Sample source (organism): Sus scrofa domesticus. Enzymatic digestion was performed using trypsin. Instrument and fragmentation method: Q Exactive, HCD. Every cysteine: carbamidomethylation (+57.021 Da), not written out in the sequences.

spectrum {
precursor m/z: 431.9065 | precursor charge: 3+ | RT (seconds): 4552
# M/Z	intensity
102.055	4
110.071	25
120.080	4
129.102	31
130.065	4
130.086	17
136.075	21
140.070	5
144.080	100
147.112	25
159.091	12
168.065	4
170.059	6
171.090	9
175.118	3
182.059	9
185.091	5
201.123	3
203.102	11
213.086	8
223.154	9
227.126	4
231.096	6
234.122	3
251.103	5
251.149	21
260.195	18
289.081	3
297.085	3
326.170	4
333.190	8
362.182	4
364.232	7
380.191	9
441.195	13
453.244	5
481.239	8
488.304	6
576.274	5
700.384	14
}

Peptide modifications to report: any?
No modifications to list.

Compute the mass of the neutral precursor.
1292.698 Da. Working: subtract the proton mass 1.00728 from the m/z, then multiply by 3.

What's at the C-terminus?
Lysine (K).

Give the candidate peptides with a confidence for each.
TELHIPDLDLK
Certainty: 99%
Not ruled out: none

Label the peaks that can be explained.
- 147.11: y1+
- 260.20: y2+
- 488.30: y4+
- 700.38: y6+
- 231.10: b2+
- 481.24: b4+
- 129.10: y1-H2O+
- 130.09: y1-NH3+
- 213.09: b2-H2O+
- 326.17: b3-H2O+
- 203.10: a2+
- 453.24: a4+
- 362.18: ELH-H2O internal
- 364.23: LHI internal
- 380.19: ELH internal
- 441.20: PDLD internal
- 102.06: immonium E
- 110.07: immonium H

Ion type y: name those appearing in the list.
y1, y2, y4 and y6.

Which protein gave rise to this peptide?
Basigin (BSG, A0A0B8RT65), residues 167 to 177.

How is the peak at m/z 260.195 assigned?
The peak at m/z 260.195 is y2+: the last 2 residues (LK), charge 1+.